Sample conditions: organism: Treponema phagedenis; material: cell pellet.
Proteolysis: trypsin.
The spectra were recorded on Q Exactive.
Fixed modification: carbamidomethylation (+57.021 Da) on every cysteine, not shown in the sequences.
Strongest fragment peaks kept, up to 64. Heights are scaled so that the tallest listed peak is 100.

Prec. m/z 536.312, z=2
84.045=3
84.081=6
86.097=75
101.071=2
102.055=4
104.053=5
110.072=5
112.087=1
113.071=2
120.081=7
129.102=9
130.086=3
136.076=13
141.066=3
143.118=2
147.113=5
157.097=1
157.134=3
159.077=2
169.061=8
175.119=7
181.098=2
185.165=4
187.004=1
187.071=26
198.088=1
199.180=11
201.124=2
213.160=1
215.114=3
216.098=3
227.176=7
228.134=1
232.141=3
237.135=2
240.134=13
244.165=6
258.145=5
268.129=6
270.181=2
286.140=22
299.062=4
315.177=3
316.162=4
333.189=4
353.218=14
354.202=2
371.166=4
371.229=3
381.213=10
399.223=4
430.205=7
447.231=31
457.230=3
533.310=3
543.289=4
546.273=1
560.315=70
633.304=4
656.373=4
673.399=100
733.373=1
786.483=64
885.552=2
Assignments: 175.119 -> y1, 232.141 -> y2, 333.189 -> y3, 447.231 -> y4, 560.315 -> y5, 673.399 -> y6, 786.483 -> y7, 885.552 -> y8, 187.071 -> b2, 286.140 -> b3, 399.223 -> b4, 215.114 -> y2-17, 315.177 -> y3-18, 316.162 -> y3-17, 430.205 -> y4-17, 543.289 -> y5-17, 656.373 -> y6-17, 169.061 -> b2-18, 268.129 -> b3-18, 381.213 -> b4-18, 102.055 -> a1, 159.077 -> a2, 258.145 -> a3, 371.229 -> a4, 129.102 -> internal GV-28, 157.097 -> internal GV, 185.165 -> internal VI-28, 198.088 -> internal NT-18, 199.180 -> internal IL-28, 213.160 -> internal VI, 216.098 -> internal NT, 227.176 -> internal IL, 228.134 -> internal IN, 270.181 -> internal GVI, 84.045 -> imm. E-18, 86.097 -> imm. L/I, 112.087 -> imm. R-17
Top candidate: EGVILINTGR
Posterior probability: 99%
Not ruled out: none found
Theoretical neutral mass: 1070.6084 Da; Share of listed intensity explained: 82%; Cleavages seen: 8 of 9; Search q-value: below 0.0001; From protein: 4-phosphoerythronate dehydrogenase (pdxB, A0A0B7GX89); Protein positions: 226-235; Precursor neutral mass: 1070.609 Da; Residues the ladder does not order: E1-G2